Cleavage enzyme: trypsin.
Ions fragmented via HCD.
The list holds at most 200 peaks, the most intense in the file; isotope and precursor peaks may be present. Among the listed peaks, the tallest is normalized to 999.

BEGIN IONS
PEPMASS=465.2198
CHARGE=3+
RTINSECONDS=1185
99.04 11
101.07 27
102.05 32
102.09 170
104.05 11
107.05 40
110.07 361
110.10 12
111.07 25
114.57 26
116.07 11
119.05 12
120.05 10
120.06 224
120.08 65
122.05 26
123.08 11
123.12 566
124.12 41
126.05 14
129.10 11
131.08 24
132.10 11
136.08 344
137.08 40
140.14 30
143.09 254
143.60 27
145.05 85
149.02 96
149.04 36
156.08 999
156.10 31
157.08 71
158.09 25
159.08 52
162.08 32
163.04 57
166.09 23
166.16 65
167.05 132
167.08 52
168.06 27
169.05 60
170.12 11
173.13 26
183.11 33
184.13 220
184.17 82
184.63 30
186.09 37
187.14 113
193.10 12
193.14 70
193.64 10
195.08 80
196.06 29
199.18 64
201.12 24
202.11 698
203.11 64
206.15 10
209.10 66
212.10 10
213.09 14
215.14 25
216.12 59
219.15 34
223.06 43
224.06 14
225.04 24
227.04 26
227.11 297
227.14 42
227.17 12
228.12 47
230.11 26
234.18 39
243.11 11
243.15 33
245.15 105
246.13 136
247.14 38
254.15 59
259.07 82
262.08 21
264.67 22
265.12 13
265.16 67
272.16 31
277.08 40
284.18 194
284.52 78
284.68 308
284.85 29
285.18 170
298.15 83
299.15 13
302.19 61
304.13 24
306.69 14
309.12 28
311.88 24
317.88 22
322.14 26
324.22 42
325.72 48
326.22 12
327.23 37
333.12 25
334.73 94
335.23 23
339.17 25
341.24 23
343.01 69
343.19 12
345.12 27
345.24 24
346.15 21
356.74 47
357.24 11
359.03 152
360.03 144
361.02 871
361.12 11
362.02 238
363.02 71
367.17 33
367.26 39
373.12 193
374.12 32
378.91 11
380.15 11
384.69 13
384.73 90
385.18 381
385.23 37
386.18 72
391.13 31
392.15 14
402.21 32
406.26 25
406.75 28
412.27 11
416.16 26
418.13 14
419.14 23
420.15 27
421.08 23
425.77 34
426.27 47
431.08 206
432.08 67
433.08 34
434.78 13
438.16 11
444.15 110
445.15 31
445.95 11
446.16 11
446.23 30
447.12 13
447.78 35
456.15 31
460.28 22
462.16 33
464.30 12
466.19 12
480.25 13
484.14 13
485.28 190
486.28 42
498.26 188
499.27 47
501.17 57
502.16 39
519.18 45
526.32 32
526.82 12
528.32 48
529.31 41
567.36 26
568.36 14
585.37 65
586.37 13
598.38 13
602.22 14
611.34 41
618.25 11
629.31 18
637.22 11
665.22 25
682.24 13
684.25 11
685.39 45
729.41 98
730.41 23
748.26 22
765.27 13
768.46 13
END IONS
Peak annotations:
156.08	y(1)+
227.11	y(2)+
298.15	y(3)+
385.18	y(4)+
193.10	y(4)++
498.26	y(5)+
611.34	y(6)+
277.08	b(2)+
391.13	b(3)+
462.16	b(4)+
519.18	b(5)+
682.24	b(6)+
209.10	y(2)-H2O+
367.17	y(4)-H2O+
480.25	y(5)-H2O+
213.09	b(2)-CH4SO+
259.07	b(2)-H2O+
373.12	b(3)-H2O+
444.15	b(4)-H2O+
501.17	b(5)-H2O+
502.16	b(5)-NH3+
618.25	b(6)-CH4SO+
665.22	b(6)-NH3+
102.05	a(1)+
212.10	internal-SAA-H2O
230.11	internal-SAA
243.11	internal-NAG
254.15	internal-ISA-H2O
272.16	internal-ISA
304.13	internal-GYT-H2O
322.14	internal-GYT
333.12	internal-M[+15.9949]NA
343.19	internal-ISAA
104.05	Imm-M
110.07	Imm-H
136.08	Imm-Y
111.07	Imm-H M+1
137.08	Imm-Y M+1
157.08	y(1)+ M+1
299.15	y(3)+ M+1
374.12	b(3)-H2O+ M+1
386.18	y(4)+ M+1
445.15	b(4)-H2O+ M+1
446.16	b(4)-H2O+ M+2
499.27	y(5)+ M+1
Top hit: EM[+15.9949]NAGYTLISAAH (very strong)
Molecular formula: C59H92N16O21S
Explained intensity: 30%
Bond coverage: 11 of 12
Peptide ends: one end was not made by the enzyme